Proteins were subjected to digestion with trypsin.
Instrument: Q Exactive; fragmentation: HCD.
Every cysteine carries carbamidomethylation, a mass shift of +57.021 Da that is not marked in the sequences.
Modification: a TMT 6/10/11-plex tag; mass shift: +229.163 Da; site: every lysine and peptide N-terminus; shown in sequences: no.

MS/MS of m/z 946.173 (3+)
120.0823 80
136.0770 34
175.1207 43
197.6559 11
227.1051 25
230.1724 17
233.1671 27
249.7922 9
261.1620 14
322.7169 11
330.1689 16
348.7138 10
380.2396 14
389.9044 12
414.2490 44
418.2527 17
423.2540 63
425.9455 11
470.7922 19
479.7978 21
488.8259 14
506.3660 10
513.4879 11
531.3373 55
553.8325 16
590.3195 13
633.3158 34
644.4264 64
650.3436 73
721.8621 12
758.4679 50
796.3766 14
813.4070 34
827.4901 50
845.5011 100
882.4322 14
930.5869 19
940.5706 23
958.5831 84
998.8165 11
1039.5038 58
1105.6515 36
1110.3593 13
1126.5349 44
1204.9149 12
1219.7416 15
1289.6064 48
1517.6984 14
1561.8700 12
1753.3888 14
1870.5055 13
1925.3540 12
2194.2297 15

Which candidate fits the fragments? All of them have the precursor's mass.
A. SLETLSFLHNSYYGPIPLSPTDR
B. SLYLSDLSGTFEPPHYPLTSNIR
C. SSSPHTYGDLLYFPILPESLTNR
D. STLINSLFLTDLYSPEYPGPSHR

STLINSLFLTDLYSPEYPGPSHR (D). Matched b and y ions by option: 1 for A, 2 for B, 2 for C and 14 for D.

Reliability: confident, 99%
Explained peaks: 120.0823 -> imm F, 136.0770 -> imm Y, 175.1207 -> y1, 227.1051 -> int(PE), 230.1724 -> whole tag, 233.1671 -> int(LF-CO), 261.1620 -> int(LF), 330.1689 -> int(LTD), 418.2527 -> b2, 531.3373 -> b3, 633.3158 -> y6-NH3, 644.4264 -> b4, 650.3436 -> y6, 758.4679 -> b5, 796.3766 -> y7-NH3, 813.4070 -> y7, 827.4901 -> b6-H2O, 845.5011 -> b6, 930.5869 -> a7, 940.5706 -> b7-H2O, 958.5831 -> b7, 1039.5038 -> y9, 1105.6515 -> b8, 1126.5349 -> y10, 1289.6064 -> y11, 1517.6984 -> y13